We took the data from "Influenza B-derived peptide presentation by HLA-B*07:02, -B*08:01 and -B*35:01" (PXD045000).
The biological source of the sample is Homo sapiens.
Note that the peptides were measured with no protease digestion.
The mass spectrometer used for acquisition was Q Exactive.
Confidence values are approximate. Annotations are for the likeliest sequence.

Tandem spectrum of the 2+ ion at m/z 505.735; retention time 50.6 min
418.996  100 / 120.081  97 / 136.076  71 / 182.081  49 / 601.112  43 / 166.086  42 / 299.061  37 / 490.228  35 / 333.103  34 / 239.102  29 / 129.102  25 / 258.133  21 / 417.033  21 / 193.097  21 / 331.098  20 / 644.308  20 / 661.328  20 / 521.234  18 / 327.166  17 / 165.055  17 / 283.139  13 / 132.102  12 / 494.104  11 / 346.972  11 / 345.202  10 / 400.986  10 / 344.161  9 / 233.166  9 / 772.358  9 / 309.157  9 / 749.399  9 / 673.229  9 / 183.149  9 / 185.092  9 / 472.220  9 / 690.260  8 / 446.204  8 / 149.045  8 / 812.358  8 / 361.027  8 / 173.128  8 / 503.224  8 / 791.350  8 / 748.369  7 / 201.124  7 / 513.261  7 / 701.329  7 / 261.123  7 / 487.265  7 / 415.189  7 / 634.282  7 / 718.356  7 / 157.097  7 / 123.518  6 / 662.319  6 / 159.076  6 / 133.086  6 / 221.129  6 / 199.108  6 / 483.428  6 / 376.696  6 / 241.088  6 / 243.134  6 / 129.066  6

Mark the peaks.
182.081 = y1 | 239.102 = y2 | 521.234 = y5 | 261.123 = b2 | 490.228 = b4 | 644.308 = b6 | 772.358 = b7 | 344.161 = b3-H2O | 472.220 = b4-H2O | 812.358 = b8-NH3 | 283.139 = int QPG | 309.157 = int PTQ-H2O | 327.166 = int PTQ | 136.076 = Imm-Y

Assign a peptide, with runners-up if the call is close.
YPTQPGQGY (prob. 0.99)